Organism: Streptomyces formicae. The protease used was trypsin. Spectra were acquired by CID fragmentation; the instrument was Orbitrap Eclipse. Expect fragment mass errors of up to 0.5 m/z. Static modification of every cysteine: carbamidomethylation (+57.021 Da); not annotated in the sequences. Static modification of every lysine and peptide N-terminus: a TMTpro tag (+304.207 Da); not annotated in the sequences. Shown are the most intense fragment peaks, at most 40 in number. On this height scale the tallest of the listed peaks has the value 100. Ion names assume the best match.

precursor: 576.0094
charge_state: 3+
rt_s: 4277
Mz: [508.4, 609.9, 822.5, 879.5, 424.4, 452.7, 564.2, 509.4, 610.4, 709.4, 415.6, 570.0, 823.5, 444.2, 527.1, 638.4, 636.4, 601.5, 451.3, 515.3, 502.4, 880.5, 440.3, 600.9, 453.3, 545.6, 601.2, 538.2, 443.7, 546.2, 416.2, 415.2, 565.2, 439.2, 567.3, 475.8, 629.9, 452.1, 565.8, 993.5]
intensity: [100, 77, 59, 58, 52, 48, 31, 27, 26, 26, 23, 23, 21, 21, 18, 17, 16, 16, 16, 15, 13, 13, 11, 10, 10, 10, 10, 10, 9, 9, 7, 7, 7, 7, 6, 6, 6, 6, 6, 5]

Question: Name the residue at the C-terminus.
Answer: Lysine (K)

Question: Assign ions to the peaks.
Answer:
mz,ion
424.4,y6(2+)
440.3,b6(2+)
451.3,y1
452.1,y1 13C
452.7,y7(2+)
508.4,y2
570.0,parent-H2O(3+)
600.9,b10-H2O(2+)
609.9,b10(2+)
636.4,y4
638.4,b11(2+)
709.4,b4
822.5,b5
823.5,b5 13C
879.5,b6
880.5,b6 13C

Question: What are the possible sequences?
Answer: {"VTGFLGPNGAGK": "firm"}